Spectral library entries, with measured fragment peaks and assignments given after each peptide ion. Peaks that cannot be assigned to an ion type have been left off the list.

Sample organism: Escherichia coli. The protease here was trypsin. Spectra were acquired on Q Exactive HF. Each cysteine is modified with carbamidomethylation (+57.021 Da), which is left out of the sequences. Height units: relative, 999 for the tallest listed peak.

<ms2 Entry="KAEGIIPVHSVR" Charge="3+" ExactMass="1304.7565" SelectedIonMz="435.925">
<peaks>
<ion mass_to_charge="110.071" abundance="396" assignment="imm H"/>
<ion mass_to_charge="175.117" abundance="340" assignment="y1"/>
<ion mass_to_charge="185.093" abundance="138" assignment="b4-NH3++"/>
<ion mass_to_charge="187.109" abundance="165" assignment="internal SV"/>
<ion mass_to_charge="240.636" abundance="41" assignment="y4-H2O++"/>
<ion mass_to_charge="249.642" abundance="473" assignment="y4++"/>
<ion mass_to_charge="258.109" abundance="144" assignment="internal AEG"/>
<ion mass_to_charge="300.155" abundance="174" assignment="internal EGI"/>
<ion mass_to_charge="338.698" abundance="49" assignment="y6-H2O++"/>
<ion mass_to_charge="347.702" abundance="583" assignment="y6++"/>
<ion mass_to_charge="371.192" abundance="164" assignment="internal AEGI"/>
<ion mass_to_charge="404.245" abundance="92" assignment="y7++"/>
<ion mass_to_charge="430.250" abundance="198" assignment="precursor-NH3+++"/>
<ion mass_to_charge="482.259" abundance="100" assignment="b5-NH3"/>
<ion mass_to_charge="489.296" abundance="43" assignment="y9++"/>
<ion mass_to_charge="553.818" abundance="58" assignment="y10++"/>
<ion mass_to_charge="584.375" abundance="63" assignment="a6"/>
<ion mass_to_charge="589.338" abundance="59" assignment="y11++"/>
<ion mass_to_charge="595.344" abundance="79" assignment="b6-NH3"/>
<ion mass_to_charge="597.346" abundance="179" assignment="y5"/>
<ion mass_to_charge="612.370" abundance="464" assignment="b6"/>
<ion mass_to_charge="694.398" abundance="999" assignment="y6"/>
<ion mass_to_charge="807.481" abundance="107" assignment="y7"/>
<ion mass_to_charge="808.488" abundance="123" assignment="b8"/>
</peaks>
</ms2>
How sure: very high